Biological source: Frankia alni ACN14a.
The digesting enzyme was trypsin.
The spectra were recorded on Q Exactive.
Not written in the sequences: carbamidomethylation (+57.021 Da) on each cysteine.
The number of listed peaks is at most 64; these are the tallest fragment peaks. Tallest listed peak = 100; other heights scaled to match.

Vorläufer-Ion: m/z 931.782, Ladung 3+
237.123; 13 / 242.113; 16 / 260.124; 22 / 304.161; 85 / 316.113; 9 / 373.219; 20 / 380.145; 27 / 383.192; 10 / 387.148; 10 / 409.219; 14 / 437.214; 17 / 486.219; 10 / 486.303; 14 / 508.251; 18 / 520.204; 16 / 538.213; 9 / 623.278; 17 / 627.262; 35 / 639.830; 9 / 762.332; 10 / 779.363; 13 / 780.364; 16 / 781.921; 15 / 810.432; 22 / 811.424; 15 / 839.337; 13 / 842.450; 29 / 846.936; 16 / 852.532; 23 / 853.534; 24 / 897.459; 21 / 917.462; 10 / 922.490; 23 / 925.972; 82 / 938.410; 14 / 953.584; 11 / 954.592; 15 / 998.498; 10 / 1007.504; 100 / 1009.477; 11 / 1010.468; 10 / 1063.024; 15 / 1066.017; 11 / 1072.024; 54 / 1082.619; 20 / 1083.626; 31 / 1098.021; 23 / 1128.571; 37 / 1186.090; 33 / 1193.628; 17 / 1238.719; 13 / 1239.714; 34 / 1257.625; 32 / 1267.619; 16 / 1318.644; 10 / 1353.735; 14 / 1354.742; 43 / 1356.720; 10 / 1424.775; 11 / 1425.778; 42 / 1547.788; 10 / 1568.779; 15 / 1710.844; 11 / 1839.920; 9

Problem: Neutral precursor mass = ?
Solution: Mass (neutral) 2792.324 Da, computed as (m/z − 1.00728) × 3.

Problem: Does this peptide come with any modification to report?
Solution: None to report.

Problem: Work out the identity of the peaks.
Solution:
304.161: y2 +ER
842.450: y7
639.830: y11(2+)
811.424: y14(2+) +TIE
846.936: y15(2+) +A
897.459: y16(2+) +T
925.972: y17(2+) +G
1007.504: y18(2+) +Y
1072.024: y19(2+) +E
1128.571: y20(2+) +L
1186.090: y21(2+) +D
1267.619: y22(2+) +Y
260.124: b3 +SAT
538.213: b5 +YD
917.462: y17-NH3(2+)
998.498: y18-H2O(2+)
1063.024: y19-H2O(2+)
242.113: b3-H2O
520.204: b5-H2O
762.332: b7-H2O
380.145: int. TYD

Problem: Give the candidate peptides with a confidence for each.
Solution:
* SATYDLEYGTATIEIHADAVRPDER | almost certain
Looks chimeric with: LEGHADGVETPLGVLPTR (2+, m/z 931.00): y3 373.219, b4 437.214, y4 486.303, b5 508.251, b6 623.278, y8 852.532, y9 953.584, y10 1082.619, y12 1238.719, y13 1353.735, y14 1424.775